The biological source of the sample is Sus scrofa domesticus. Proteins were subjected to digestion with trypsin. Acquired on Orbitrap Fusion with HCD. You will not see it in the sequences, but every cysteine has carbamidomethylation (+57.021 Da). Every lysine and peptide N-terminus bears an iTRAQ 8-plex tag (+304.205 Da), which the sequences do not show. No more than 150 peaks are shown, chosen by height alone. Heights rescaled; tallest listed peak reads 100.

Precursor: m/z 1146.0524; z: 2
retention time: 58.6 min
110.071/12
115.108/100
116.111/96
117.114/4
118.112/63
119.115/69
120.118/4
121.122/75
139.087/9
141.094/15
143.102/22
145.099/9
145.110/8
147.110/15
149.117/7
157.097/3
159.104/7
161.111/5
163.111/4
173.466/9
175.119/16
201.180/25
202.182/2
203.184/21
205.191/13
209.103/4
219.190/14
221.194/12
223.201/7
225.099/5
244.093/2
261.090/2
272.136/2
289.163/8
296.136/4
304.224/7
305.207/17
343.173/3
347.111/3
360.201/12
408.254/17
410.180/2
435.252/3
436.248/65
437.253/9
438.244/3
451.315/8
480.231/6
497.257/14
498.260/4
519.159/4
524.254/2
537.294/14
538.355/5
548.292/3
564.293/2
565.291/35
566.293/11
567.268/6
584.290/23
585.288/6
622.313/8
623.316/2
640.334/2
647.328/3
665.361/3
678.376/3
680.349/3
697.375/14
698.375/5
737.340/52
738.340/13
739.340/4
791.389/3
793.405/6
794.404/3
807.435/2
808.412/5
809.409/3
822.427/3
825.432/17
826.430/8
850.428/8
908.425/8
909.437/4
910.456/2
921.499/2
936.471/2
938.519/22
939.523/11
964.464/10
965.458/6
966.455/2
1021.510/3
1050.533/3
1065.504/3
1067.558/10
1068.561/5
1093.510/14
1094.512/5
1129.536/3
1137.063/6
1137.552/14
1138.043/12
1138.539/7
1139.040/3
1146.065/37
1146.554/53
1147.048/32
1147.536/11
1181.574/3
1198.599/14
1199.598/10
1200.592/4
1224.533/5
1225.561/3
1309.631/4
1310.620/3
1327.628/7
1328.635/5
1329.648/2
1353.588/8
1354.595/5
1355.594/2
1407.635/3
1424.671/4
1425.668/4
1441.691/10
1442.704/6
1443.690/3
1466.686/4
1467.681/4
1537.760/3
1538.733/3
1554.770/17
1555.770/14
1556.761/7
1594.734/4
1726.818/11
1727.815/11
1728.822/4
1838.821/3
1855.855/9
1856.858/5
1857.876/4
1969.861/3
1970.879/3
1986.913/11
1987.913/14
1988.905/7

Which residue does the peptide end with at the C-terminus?
Arginine (R).

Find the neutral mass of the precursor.
By the relation M = (m/z − 1.00728) × 2, M is 2290.090 Da.

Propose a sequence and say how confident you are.
MEGDLNEMEIQLSHANR (prob. 0.99)

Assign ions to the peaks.
110.07  H immonium
115.11  tag reporter
116.11  tag reporter
117.11  tag reporter
118.11  tag reporter
119.12  tag reporter
120.12  tag reporter
121.12  tag reporter
175.12  y_1
209.10  internal HA
225.10  internal SH
244.09  internal NE
261.09  internal EM
272.14  y_2-NH3
289.16  y_2
296.14  internal SHA
343.17  y_3-NH3
360.20  y_3
408.25  a_1
410.18  internal SHAN
436.25  b_1
437.25  b_1 iso1
480.23  y_4-NH3
497.26  y_4
498.26  y_4 iso1
537.29  a_2
565.29  b_2
566.29  b_2 iso1
567.27  y_5-NH3
584.29  y_5
585.29  y_5 iso1
622.31  b_3
623.32  b_3 iso1
680.35  y_6-NH3
697.38  y_6
698.38  y_6 iso1
737.34  b_4
738.34  b_4 iso1
739.34  b_4 iso2
807.44  y_7-H2O
808.41  y_7-NH3
809.41  y_7-NH3 iso1
822.43  a_5
825.43  y_7
826.43  y_7 iso1
850.43  b_5
921.50  y_8-NH3
936.47  a_6
938.52  y_8
939.52  y_8 iso1
964.46  b_6
1050.53  y_9-NH3
1067.56  y_9
1068.56  y_9 iso1
1093.51  b_7
1094.51  b_7 iso1
1137.06  precursor-H2O 2+
1137.55  precursor-NH3 2+
1181.57  y_10-NH3
1198.60  y_10
1199.60  y_10 iso1
1200.59  y_10 iso2
1224.53  b_8
1309.63  y_11-H2O
1327.63  y_11
1328.64  y_11 iso1
1329.65  y_11 iso2
1353.59  b_9
1354.60  b_9 iso1
1355.59  b_9 iso2
1424.67  y_12-NH3
1425.67  y_12-NH3 iso1
1441.69  y_12
1442.70  y_12 iso1
1466.69  b_10
1467.68  b_10 iso1
1537.76  y_13-NH3
1554.77  y_13
1555.77  y_13 iso1
1556.76  y_13 iso2
1594.73  b_11
1726.82  y_15
1727.82  y_15 iso1
1728.82  y_15 iso2
1838.82  y_16-NH3
1855.86  y_16
1856.86  y_16 iso1
1857.88  y_16 iso2

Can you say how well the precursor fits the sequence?
The error is -3.8 ppm, given a calculated m/z of 1146.0567.

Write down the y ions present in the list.
y1, y2, y3, y4, y5, y6, y7, y8, y9, y10, y11, y12, y13, y15 and y16.

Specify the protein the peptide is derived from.
Myosin-7 (MYH7, P79293), residues 1618 to 1634 (other genes whose proteins hold it: 17).